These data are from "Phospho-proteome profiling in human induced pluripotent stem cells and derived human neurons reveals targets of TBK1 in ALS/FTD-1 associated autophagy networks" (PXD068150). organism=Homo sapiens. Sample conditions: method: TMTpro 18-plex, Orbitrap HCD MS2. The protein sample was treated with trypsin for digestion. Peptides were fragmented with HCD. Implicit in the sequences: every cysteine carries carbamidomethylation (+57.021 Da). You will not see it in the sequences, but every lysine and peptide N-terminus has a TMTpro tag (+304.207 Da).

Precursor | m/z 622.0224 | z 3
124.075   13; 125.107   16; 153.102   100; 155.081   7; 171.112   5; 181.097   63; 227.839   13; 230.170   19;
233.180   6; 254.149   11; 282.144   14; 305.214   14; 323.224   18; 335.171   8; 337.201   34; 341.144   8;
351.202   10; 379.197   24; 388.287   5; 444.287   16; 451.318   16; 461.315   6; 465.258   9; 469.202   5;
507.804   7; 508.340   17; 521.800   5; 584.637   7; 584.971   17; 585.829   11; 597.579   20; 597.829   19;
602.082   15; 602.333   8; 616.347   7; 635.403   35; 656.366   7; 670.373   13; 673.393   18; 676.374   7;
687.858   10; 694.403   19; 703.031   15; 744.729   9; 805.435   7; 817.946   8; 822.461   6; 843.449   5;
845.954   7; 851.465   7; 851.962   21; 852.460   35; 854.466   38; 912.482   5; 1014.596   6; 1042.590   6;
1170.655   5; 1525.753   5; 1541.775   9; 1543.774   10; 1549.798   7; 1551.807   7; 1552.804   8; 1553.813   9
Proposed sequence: RPDQQLQGEGK 0.99
Formula: C67[13C]14H136N20[15N]4O25 | Bond coverage: 7 of 10 | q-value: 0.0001 | Neutral mass: 1863.045 Da
Peak labels: 337.201 -> b3++; 694.403 -> y4; 673.393 -> b3; 508.340 -> y2; 451.318 -> y1; 305.214 -> intact tag; 585.829 -> b7++; 465.258 -> b5++; 656.366 -> b3-NH3; 805.435 -> y5-NH3; 616.347 -> prec-NH3+++; 1042.590 -> b6; 822.461 -> y5; 1014.596 -> a6; 461.315 -> b1; 521.800 -> b6++; 912.482 -> b5-NH3; 1170.655 -> b7